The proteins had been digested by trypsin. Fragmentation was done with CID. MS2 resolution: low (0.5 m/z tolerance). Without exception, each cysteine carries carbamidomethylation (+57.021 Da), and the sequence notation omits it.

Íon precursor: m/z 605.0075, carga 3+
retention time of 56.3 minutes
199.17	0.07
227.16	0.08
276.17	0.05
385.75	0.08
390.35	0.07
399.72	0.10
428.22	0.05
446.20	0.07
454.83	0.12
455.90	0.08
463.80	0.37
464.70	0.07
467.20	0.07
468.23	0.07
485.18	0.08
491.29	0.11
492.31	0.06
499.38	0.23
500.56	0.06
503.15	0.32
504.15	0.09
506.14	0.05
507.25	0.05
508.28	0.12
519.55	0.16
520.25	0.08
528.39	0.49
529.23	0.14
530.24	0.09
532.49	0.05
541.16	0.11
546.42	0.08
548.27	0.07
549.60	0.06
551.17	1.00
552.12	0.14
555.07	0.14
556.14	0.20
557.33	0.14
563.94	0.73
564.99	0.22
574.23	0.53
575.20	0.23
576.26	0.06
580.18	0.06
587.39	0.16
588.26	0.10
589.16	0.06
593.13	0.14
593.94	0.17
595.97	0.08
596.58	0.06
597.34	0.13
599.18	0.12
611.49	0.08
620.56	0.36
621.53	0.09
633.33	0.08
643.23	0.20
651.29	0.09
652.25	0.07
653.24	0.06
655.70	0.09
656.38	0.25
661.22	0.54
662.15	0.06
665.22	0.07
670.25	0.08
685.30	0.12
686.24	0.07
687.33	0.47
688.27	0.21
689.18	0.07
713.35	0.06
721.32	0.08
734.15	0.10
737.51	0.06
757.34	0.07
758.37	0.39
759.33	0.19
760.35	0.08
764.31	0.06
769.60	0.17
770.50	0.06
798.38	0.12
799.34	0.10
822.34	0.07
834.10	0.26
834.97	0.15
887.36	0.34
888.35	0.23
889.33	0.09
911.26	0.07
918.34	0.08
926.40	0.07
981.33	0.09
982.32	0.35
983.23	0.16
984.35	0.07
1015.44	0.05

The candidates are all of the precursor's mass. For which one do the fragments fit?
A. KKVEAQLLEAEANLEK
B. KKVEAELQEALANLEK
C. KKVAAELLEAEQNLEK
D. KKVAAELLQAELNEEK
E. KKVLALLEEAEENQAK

The peptide is KKVEAELQEALANLEK (B).

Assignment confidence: confident
Fragment ions:
y2: 276.17
y4: 503.15
y5: 574.23
y6: 687.33
y7: 758.37
y8: 887.36
y9: 1015.44
y9^2+: 508.28
b6: 685.30
b7: 798.38
b7^2+: 399.72
b8: 926.40
b8^2+: 463.80
b9^2+: 528.39
b10^2+: 563.94
b11^2+: 620.56
b14^2+: 769.60
y6-NH3: 670.25
b4-H2O: 467.20
b4-NH3: 468.23
b8-H2O^2+: 454.83
b12^2+ or y12-H2O^2+: 655.70
b15^2+ or y15-H2O^2+: 834.10
precursor-H2O^3+: 599.18
y4 isotope: 504.15
y5 isotope: 575.20
b6 isotope: 686.24
y6 isotope: 688.27
y7 isotope: 759.33
y8 isotope: 888.35